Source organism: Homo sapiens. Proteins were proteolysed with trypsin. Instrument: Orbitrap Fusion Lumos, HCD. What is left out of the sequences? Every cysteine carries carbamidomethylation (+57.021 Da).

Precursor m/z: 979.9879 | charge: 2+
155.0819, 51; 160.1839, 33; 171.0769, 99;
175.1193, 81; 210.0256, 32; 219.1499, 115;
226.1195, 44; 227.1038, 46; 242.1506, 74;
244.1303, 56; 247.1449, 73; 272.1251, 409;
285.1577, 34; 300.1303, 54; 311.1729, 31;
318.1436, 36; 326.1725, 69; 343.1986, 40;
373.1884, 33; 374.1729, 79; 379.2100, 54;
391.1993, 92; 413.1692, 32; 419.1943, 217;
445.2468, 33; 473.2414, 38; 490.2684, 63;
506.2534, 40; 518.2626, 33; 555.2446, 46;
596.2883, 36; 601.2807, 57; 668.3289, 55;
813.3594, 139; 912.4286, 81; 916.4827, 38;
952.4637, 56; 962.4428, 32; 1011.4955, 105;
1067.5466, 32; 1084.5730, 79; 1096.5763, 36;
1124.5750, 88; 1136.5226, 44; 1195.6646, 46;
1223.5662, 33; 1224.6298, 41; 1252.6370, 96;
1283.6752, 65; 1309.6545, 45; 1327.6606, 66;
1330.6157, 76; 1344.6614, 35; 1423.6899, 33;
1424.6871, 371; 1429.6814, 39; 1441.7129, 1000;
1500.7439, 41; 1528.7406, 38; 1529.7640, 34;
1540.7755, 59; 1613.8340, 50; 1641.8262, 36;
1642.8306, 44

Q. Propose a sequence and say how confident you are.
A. GDVFVPMESRPDVVLQGN (near certain, 99%)

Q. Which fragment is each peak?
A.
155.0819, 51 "n/a"; 160.1839, 33 "n/a"; 171.0769, 99 "n/a";
175.1193, 81 "n/a"; 210.0256, 32 "n/a"; 219.1499, 115 "int(VF-CO)";
226.1195, 44 "n/a"; 227.1038, 46 "n/a"; 242.1506, 74 "int(LQ)";
244.1303, 56 "a3"; 247.1449, 73 "int(VF)"; 272.1251, 409 "b3";
285.1577, 34 "n/a"; 300.1303, 54 "y3-H2O"; 311.1729, 31 "n/a";
318.1436, 36 "y3"; 326.1725, 69 "n/a"; 343.1986, 40 "n/a";
373.1884, 33 "n/a"; 374.1729, 79 "n/a"; 379.2100, 54 "n/a";
391.1993, 92 "a4"; 413.1692, 32 "n/a"; 419.1943, 217 "b4";
445.2468, 33 "n/a"; 473.2414, 38 "n/a"; 490.2684, 63 "y9-H2O^2";
506.2534, 40 "n/a"; 518.2626, 33 "b5"; 555.2446, 46 "n/a";
596.2883, 36 "n/a"; 601.2807, 57 "int(PMESR)"; 668.3289, 55 "n/a";
813.3594, 139 "n/a"; 912.4286, 81 "n/a"; 916.4827, 38 "n/a";
952.4637, 56 "n/a"; 962.4428, 32 "b9"; 1011.4955, 105 "n/a";
1067.5466, 32 "y10-NH3"; 1084.5730, 79 "y10"; 1096.5763, 36 "n/a";
1124.5750, 88 "n/a"; 1136.5226, 44 "n/a"; 1195.6646, 46 "n/a";
1223.5662, 33 "n/a"; 1224.6298, 41 "n/a"; 1252.6370, 96 "n/a";
1283.6752, 65 "n/a"; 1309.6545, 45 "n/a"; 1327.6606, 66 "n/a";
1330.6157, 76 "b12"; 1344.6614, 35 "y12"; 1423.6899, 33 "y13-H2O";
1424.6871, 371 "y13-NH3"; 1429.6814, 39 "b13"; 1441.7129, 1000 "y13";
1500.7439, 41 "n/a"; 1528.7406, 38 "b14"; 1529.7640, 34 "n/a";
1540.7755, 59 "y14"; 1613.8340, 50 "a15"; 1641.8262, 36 "b15";
1642.8306, 44 "b15 iso1"

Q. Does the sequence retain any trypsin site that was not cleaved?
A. No site was missed.